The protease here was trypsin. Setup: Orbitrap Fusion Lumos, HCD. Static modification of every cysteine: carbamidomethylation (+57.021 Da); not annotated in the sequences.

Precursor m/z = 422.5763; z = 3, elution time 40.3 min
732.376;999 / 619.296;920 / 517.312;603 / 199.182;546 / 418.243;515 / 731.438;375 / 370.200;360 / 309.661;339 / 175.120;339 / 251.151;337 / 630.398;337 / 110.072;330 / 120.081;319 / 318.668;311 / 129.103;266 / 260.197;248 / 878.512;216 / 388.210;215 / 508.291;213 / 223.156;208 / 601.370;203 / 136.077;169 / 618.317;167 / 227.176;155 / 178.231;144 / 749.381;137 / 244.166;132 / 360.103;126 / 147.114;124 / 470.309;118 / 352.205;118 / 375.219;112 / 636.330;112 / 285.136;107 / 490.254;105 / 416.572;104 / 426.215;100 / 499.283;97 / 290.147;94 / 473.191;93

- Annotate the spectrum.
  [(175.12, "y1"), (290.15, "y2"), (418.24, "y3"), (517.31, "y4"), (630.40, "y5"), (731.44, "y6"), (878.51, "y7"), (508.29, "y8^2"), (251.15, "b2"), (388.21, "b3"), (636.33, "b5"), (318.67, "b5^2"), (499.28, "y8-H2O^2"), (370.20, "b3-H2O"), (618.32, "b5-H2O"), (309.66, "b5-H2O^2"), (223.16, "a2"), (416.57, "parent-H2O^3"), (285.14, "internal-HF"), (110.07, "immonium H"), (120.08, "immonium F")]

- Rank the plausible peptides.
  HLHFTLVKDR, almost certain, 99%

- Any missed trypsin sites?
  The missed-cleavage count is 1, with no cut after K8.

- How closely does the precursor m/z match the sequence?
  With a calculated m/z of 422.5753, the error comes to +2.4 ppm.